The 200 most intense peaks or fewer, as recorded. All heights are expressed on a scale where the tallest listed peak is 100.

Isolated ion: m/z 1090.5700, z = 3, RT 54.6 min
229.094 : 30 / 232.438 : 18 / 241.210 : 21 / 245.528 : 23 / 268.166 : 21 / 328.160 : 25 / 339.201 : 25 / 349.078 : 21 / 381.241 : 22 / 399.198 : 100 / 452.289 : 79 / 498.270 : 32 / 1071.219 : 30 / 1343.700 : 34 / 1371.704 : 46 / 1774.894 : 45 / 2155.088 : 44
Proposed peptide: GQNVQQVTNSVGALAKAVYEKMFLWMVTR at M+1 [toss-up, 40%]; else GQNVQQVTN[+0.9840]SVGALAKAVYEKMFLWMVTR [long shot, 10%]
Peak annotations, taking the likeliest candidate: b4 399.198, y24++ 1371.704

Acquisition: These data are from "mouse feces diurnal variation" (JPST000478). Taxonomy: Mus musculus. Sample details: material: feces. Digested with trypsin. MS/MS acquired on Q Exactive.